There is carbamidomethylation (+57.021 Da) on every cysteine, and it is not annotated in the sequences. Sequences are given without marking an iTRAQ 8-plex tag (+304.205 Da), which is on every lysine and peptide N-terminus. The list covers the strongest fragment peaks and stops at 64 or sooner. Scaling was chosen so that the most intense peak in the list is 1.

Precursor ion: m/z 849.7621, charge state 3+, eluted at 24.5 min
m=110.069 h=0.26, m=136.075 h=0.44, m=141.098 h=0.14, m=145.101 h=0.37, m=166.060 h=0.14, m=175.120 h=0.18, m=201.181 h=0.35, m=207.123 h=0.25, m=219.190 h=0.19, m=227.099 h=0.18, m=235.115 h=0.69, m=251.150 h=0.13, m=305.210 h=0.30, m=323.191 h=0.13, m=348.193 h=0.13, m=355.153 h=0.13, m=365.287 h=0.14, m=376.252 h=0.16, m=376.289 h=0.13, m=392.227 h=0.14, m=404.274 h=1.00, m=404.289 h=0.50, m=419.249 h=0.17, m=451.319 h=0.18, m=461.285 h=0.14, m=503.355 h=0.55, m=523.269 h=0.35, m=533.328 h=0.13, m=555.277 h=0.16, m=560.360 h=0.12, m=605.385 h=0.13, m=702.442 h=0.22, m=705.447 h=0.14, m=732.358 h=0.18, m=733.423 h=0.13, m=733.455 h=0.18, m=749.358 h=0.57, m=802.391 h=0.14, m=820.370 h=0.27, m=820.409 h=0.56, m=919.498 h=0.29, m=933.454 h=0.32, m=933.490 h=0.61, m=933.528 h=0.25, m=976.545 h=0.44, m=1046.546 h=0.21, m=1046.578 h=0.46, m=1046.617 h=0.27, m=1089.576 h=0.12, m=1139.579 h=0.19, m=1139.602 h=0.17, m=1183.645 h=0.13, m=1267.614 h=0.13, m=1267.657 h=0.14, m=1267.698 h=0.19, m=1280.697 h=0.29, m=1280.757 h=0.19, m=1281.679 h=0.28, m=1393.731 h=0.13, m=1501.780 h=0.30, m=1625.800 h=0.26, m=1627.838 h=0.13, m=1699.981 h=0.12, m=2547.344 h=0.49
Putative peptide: VVTEADGYQPHLIAPEQGYR 98%
Modified residues: only the fixed ones; Molecular formula: C107[13C]7H175N30[15N]O35; Calculated monoisotopic mass: 2546.3072 Da; Precursor mass error: -16.8 ppm; Share of listed intensity explained: 47%; Cleavages seen: 14 of 19; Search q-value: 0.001; Stretches of unproven order: T3-E4, A5-D6, P15-E16, Q17-Y19
Matched peaks:
m=110.069 h=0.26 [immonium H], m=136.075 h=0.44 [immonium Y], m=141.098 h=0.14 [?], m=145.101 h=0.37 [?], m=166.060 h=0.14 [?], m=175.120 h=0.18 [y1], m=201.181 h=0.35 [?], m=207.123 h=0.25 [?], m=219.190 h=0.19 [?], m=227.099 h=0.18 [?], m=235.115 h=0.69 [?], m=251.150 h=0.13 [?], m=305.210 h=0.30 [?], m=323.191 h=0.13 [?], m=348.193 h=0.13 [?], m=355.153 h=0.13 [?], m=365.287 h=0.14 [?], m=376.252 h=0.16 [?], m=376.289 h=0.13 [a1], m=392.227 h=0.14 [?], m=404.274 h=1.00 [b1], m=404.289 h=0.50 [?], m=419.249 h=0.17 [?], m=451.319 h=0.18 [?], m=461.285 h=0.14 [?], m=503.355 h=0.55 [b2], m=523.269 h=0.35 [y4], m=533.328 h=0.13 [?], m=555.277 h=0.16 [?], m=560.360 h=0.12 [?], m=605.385 h=0.13 [?], m=702.442 h=0.22 [?], m=705.447 h=0.14 [?], m=732.358 h=0.18 [?], m=733.423 h=0.13 [?], m=733.455 h=0.18 [b4], m=749.358 h=0.57 [y6], m=802.391 h=0.14 [y7-H2O], m=820.370 h=0.27 [?], m=820.409 h=0.56 [y7], m=919.498 h=0.29 [b6], m=933.454 h=0.32 [?], m=933.490 h=0.61 [y8], m=933.528 h=0.25 [?], m=976.545 h=0.44 [b7], m=1046.546 h=0.21 [?], m=1046.578 h=0.46 [y9], m=1046.617 h=0.27 [?], m=1089.576 h=0.12 [?], m=1139.579 h=0.19 [b8], m=1139.602 h=0.17 [?], m=1183.645 h=0.13 [y10], m=1267.614 h=0.13 [?], m=1267.657 h=0.14 [b9], m=1267.698 h=0.19 [?], m=1280.697 h=0.29 [y11], m=1280.757 h=0.19 [?], m=1281.679 h=0.28 [?], m=1393.731 h=0.13 [?], m=1501.780 h=0.30 [b11], m=1625.800 h=0.26 [?], m=1627.838 h=0.13 [?], m=1699.981 h=0.12 [?], m=2547.344 h=0.49 [precursor]

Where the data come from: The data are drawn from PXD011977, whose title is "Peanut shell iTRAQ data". The sample was prepared from Arachis hypogaea. The sample: run type: fraction series; material: shell; extract: high-pH reversed-phase peptide fraction; itraq channels: mixed treatment conditions. The sample was digested using trypsin. Tandem mass spectra were obtained on TripleTOF 5600.